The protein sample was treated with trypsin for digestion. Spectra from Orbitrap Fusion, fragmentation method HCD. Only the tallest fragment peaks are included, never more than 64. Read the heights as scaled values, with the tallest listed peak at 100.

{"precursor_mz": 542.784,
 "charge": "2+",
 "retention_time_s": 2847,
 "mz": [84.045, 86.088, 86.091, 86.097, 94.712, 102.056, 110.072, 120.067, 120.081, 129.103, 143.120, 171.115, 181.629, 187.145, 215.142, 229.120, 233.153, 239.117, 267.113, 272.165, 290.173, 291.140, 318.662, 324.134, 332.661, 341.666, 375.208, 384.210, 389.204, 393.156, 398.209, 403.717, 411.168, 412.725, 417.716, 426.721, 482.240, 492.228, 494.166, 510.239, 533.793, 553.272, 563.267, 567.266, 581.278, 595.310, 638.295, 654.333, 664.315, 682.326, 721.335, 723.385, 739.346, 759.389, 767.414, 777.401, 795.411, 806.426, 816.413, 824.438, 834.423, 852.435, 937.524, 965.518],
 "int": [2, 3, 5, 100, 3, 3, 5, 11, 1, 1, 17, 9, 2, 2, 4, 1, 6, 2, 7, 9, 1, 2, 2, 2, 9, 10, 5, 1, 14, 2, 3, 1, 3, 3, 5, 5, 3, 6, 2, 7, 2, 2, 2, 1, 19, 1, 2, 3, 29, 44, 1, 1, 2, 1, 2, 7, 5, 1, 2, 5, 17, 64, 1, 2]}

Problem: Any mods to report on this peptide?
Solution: No, none.

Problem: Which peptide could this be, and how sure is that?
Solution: {"HEGSVATIGIT": "99%"}

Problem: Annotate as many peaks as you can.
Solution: immonium E-H2O at 84.045, immonium L/I at 86.097, y1-H2O at 102.056, immonium H at 110.072, y1 at 120.067, VA-CO internal at 143.120, VA internal at 171.115, y2-H2O at 215.142, y2 at 233.153, a2 at 239.117, b2 at 267.113, y3-H2O at 272.165, y3 at 290.173, b6++ at 291.140, b3 at 324.134, b7-H2O++ at 332.661, b7++ at 341.666, b8-H2O++ at 389.204, b4-H2O at 393.156, b8++ at 398.209, b4 at 411.168, b9-H2O++ at 417.716, b9++ at 426.721, a5 at 482.240, b5-H2O at 492.228, b5 at 510.239, p-H2O++ at 533.793, b6-H2O at 563.267, b6 at 581.278, a7 at 654.333, b7-H2O at 664.315, b7 at 682.326, a8 at 767.414, b8-H2O at 777.401, b8 at 795.411, a9 at 824.438, b9-H2O at 834.423, b9 at 852.435, a10 at 937.524, b10 at 965.518

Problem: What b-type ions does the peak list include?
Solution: b2, b3, b4, b5, b6, b7, b8, b9 and b10.

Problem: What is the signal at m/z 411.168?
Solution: m/z 411.168 is b4: the first 4 residues (HEGS), charge 1+.

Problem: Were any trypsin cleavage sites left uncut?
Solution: No, none.